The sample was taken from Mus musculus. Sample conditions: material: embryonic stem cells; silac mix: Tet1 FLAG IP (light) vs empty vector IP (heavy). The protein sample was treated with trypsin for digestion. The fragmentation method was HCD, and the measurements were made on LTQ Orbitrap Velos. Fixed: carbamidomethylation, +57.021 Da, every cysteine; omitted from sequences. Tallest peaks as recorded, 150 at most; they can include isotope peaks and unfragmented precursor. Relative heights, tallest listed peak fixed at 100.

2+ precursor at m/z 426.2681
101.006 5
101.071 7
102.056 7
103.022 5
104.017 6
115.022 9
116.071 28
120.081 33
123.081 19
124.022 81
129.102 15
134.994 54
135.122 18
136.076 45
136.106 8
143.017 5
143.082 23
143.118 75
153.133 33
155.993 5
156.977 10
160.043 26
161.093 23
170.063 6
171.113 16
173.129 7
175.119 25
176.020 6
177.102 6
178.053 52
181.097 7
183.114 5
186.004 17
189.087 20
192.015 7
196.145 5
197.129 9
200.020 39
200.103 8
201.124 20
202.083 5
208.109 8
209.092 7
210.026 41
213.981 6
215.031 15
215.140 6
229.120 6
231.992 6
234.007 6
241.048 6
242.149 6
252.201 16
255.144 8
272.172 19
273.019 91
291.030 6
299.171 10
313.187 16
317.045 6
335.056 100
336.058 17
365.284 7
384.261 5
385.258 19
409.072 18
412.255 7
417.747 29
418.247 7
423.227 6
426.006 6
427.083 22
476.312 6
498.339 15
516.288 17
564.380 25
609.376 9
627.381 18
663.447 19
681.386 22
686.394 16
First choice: STVAQLVK(+6) [more likely than not]
Measured neutral mass: 850.522 Da
Assigned peaks: y1+ 153.133 | y2+ 252.201 | y3+ 365.284 | y5+ 564.380 | y6+ 663.447 | b2+ 189.087 | y1-H2O+ 135.122 | y1-NH3+ 136.106 | y4-NH3+ 476.312 | b7-H2O+ 681.386 | a2+ 161.093 | imm(Q) 101.071